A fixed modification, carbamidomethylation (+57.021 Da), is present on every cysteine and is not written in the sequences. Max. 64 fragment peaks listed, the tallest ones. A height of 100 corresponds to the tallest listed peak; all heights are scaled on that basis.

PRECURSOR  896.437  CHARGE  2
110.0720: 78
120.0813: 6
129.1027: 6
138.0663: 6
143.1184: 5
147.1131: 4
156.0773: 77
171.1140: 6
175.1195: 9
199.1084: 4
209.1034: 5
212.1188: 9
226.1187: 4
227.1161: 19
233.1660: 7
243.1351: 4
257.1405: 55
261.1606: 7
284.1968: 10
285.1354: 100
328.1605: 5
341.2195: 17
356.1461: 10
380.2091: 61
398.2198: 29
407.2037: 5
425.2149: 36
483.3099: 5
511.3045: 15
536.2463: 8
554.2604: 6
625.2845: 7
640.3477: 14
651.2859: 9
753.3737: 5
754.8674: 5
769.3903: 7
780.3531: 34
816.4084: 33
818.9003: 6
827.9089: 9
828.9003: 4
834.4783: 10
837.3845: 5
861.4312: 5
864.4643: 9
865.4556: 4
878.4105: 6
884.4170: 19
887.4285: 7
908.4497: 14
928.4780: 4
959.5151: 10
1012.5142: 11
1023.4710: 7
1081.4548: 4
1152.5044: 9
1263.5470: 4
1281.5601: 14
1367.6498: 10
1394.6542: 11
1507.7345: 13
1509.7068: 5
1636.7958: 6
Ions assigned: y1 at 156.08, y2 at 227.12, y3 at 328.16, y4 at 425.21, y5 at 554.26, y7 at 780.35, y8 at 908.45, y9 at 1023.47, y11 at 1281.56, y12 at 1394.65, y13 at 1507.73, y14^2+ at 827.91, b2 at 285.14, b3 at 398.22, b4 at 511.30, b5 at 640.35, b6 at 769.39, b7 at 884.42, b8 at 1012.51, b11 at 1367.65, b14 at 1636.80, b14^2+ at 818.90, y1-18 at 138.07, y2-18 at 209.10, y4-18 at 407.20, y5-18 at 536.25, y11-18 at 1263.55, b3-18 at 380.21, a2 at 257.14, a4 at 483.31, precursor-18^2+ at 887.43, int PT-28 at 171.11, int PT at 199.11, int FL-28 at 233.17, int LE at 243.14, int FL at 261.16, int PEE at 356.15, int PEEPTA at 625.28, Imm-H at 110.07, Imm-F at 120.08
Hits:
* HFLLEEDKPEEPTAH: secure, 99%
Elemental formula: C80H118N20O27 | Explained intensity: 80% | Protein: Fatty acid synthase (FASN, P49327) | Observed mass: 1790.859 Da | Residues whose order the peaks leave open: P9-E10

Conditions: The analysed material came from Homo sapiens. The sample: method: Q Exactive, LC-MS/MS. Spectra were acquired by HCD fragmentation.